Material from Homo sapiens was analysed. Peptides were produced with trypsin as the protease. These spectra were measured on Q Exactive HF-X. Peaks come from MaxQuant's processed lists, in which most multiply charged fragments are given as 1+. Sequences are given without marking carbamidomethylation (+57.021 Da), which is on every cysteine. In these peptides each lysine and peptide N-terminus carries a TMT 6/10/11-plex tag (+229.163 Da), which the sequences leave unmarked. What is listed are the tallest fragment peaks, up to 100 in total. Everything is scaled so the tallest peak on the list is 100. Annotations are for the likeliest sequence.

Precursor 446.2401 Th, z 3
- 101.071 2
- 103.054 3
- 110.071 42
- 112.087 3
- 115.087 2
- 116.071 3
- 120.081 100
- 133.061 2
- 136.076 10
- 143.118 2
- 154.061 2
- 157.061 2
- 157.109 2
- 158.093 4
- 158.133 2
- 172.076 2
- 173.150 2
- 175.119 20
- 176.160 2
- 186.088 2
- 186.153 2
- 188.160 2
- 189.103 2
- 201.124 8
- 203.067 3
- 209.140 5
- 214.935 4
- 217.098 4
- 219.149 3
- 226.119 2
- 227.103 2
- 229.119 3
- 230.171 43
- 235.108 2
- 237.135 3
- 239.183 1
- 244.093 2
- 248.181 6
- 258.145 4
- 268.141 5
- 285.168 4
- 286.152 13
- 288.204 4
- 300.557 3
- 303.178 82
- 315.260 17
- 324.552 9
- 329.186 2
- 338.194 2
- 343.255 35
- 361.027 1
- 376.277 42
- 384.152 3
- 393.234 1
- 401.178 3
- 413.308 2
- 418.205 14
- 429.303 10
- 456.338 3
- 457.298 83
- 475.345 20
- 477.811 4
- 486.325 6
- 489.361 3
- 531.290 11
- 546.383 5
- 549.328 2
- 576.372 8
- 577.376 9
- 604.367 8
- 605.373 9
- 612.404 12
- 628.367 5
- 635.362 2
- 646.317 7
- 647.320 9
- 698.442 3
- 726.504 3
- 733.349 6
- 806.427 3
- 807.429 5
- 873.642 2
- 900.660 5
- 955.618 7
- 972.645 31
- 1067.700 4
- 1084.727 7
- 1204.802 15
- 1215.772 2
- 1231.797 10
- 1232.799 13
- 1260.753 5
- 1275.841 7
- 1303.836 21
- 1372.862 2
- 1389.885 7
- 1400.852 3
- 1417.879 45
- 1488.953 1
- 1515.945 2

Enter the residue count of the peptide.
9 residues in total.

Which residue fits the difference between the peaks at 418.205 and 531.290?
It works out to 113.085, which fits leucine or isoleucine (L/I) (residue mass 113.084).

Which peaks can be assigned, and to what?
* 175.12 = y1 +R
* 303.18 = y2 +Q
* 418.21 = y3 +D
* 531.29 = y4 +L
* 646.32 = y5 +D
* 733.35 = y6 +S
* 343.26 = b1 +I
* 457.30 = b2 +N
* 604.37 = b3 +F
* 806.43 = b5 +SD
* 157.11 = y1-H2O
* 158.09 = y1-NH3
* 285.17 = y2-H2O
* 286.15 = y2-NH3
* 401.18 = y3-NH3
* 315.26 = a1
* 429.30 = a2
* 576.37 = a3
* 201.12 = DL-CO internal
* 203.07 = SD internal
* 217.10 = FS-H2O internal
* 229.12 = DL internal
* 235.11 = FS internal
* 244.09 = DQ internal
* 101.07 = imm(Q)
* 112.09 = imm(R-NH3)
* 120.08 = imm(F)
* 230.17 = cleaved tag

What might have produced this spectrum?
INFSDLDQR - 99%